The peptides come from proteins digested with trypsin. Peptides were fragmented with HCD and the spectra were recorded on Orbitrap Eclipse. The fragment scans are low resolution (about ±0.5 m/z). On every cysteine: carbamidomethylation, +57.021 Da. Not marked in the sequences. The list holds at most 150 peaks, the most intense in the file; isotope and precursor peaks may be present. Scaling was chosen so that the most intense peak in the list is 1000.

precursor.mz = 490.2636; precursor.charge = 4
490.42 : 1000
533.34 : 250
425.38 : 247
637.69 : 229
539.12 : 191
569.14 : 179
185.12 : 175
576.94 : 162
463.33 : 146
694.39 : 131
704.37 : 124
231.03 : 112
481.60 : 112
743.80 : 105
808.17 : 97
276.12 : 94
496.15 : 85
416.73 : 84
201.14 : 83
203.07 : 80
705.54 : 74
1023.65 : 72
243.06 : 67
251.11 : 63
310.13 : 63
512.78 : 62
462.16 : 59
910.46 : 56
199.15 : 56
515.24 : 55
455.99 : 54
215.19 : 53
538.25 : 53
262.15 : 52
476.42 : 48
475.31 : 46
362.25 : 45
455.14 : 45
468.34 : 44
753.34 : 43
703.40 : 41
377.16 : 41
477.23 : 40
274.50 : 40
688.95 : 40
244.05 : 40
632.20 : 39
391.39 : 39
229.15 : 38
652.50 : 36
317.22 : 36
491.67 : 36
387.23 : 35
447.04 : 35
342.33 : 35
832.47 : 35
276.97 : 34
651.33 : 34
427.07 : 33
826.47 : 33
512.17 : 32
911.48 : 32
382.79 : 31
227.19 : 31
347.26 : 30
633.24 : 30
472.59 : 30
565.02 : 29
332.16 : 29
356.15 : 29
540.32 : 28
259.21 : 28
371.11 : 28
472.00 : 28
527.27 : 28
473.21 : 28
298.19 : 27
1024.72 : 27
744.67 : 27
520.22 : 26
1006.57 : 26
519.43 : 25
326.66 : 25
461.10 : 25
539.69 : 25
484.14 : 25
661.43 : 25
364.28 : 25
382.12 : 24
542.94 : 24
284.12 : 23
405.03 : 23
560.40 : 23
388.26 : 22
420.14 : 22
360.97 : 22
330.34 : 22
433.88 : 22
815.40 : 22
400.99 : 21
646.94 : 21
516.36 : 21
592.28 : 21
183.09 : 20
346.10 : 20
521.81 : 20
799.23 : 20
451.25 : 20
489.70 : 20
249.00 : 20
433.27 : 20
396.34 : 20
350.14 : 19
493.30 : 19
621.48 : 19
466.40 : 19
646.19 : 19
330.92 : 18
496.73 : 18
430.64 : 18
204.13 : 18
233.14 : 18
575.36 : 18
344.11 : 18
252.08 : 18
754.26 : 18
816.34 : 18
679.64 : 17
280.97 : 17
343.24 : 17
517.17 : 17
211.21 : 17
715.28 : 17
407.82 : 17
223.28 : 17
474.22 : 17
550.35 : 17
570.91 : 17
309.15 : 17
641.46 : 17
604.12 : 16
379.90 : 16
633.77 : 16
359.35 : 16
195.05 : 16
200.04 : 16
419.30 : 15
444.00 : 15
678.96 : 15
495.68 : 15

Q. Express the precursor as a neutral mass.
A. M = (m/z − 1.00728) × 4 = 1957.025 Da.

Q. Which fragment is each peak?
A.
mz,ion
387.23,y3 +LVR
515.24,y4 +Q
652.50,y5 +H
910.46,y7 +EE
1023.65,y8 +I
569.14,y9++ +L
637.69,y10++ +H
425.38,y10+++
694.39,y11++ +I
463.33,y11+++
743.80,y12++ +V
496.15,y12+++
808.17,y13++ +E
539.12,y13+++
576.94,y14+++ +L
231.03,b2 +DD
344.11,b3 +L
468.34,b8++
203.07,a2
516.36,y4 isotope
911.48,y7 isotope
1024.72,y8 isotope

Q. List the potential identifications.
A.
1. DDLEVIHLIEEHQLVR	high

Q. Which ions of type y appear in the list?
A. y3, y4, y5, y7, y8, y9, y10, y11, y12, y13 and y14.

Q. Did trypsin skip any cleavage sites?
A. No, none.

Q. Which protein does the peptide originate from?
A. RNA-binding protein Ro60 (RO60, O08848), residues 240 to 255.

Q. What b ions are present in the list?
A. b2, b3 and b8.